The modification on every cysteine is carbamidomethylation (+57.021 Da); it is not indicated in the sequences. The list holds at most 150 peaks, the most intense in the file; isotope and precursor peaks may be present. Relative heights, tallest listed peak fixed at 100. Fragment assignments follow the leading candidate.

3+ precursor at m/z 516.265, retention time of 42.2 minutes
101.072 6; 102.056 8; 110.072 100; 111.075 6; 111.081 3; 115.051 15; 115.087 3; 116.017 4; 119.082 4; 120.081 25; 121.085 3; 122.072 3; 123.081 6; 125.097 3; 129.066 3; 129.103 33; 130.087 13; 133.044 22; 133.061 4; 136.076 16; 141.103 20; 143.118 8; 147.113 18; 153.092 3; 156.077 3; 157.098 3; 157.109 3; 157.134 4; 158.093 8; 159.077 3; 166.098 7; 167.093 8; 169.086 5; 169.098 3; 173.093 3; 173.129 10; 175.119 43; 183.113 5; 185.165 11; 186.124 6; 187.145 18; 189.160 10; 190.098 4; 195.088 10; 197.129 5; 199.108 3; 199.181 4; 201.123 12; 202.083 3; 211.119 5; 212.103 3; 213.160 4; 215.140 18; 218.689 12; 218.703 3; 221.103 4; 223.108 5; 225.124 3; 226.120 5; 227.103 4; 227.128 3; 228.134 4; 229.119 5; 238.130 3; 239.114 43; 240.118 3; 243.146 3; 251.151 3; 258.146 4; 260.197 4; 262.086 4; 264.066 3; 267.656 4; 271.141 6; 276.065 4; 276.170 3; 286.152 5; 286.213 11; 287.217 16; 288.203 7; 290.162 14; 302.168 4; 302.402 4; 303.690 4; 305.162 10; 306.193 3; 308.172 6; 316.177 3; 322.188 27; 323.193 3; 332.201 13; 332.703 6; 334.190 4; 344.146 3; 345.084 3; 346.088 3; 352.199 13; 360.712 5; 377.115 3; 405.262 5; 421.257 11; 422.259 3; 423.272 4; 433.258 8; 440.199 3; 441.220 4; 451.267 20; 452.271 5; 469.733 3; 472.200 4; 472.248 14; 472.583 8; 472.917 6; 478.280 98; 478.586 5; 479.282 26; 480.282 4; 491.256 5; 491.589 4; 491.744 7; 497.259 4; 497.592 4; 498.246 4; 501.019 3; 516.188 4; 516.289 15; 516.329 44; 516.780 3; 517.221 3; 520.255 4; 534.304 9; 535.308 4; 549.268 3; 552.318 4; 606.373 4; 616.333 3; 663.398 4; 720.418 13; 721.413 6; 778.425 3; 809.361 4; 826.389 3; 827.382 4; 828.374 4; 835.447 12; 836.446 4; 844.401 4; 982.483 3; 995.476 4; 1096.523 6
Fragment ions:
ion	m/z
imm. H	110.072
imm. H isotope	111.075
imm. F	120.081
imm. F isotope	121.085
internal GV-CO	129.103
imm. C(cam)	133.044
internal GV	157.098
y1-H2O	157.109
y1-NH3	158.093
internal VT-CO	173.129
y1	175.119
internal VT-H2O	183.113
internal LV-CO	185.165
internal TL-CO	187.145
internal TL-H2O	197.129
internal VT	201.123
a2	211.119
internal LV	213.160
internal TL	215.140
b2-H2O	221.103
b2	239.114
b2 isotope	240.118
internal TC	262.086
b5-H2O++	267.656
internal CD	276.065
y2-NH3	305.162
y2	322.188
y2 isotope	323.193
b3-H2O	334.190
b3	352.199
y5++	360.712
internal TCD	377.115
y3	421.257
y3 isotope	422.259
a4	423.272
b4-H2O	433.258
b4	451.267
b4 isotope	452.271
y4	478.280
y4 isotope	479.282
y4 2nd isotope	480.282
y7++	498.246
b5-H2O	534.304
b5-H2O isotope	535.308
b5	552.318
y5	720.418
b7-H2O	809.361
b7	827.382
y6	835.447
y6 isotope	836.446
y7	995.476
y8	1096.523
Interpretation: HTLVTCDK(gg)GVFR [near certain, 99%]
Calculated monoisotopic mass: 1545.7722 Da; Backbone bonds with an ion: 10 of 11; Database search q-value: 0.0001; From protein: Cyclin-I (CCNI, Q14094); Residues: 267-278; Organism: Homo sapiens; Measured neutral mass: 1545.773 Da

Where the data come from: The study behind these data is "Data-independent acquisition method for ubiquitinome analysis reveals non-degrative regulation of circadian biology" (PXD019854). Sample origin: Homo sapiens. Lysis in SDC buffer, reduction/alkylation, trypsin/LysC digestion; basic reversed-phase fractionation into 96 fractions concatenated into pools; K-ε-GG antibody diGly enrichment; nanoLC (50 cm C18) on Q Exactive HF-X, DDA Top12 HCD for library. The sample: strain: U2OS; material: cells; treatment: MG132 (proteasome inhibitor); dose: 10 µM; time: 4 h; medium: DMEM with 10% fetal bovine serum; extract: diGly (K-ε-GG) antibody enrichment; fraction: pool P1. The sample was digested using trypsin. The fragmentation method was HCD.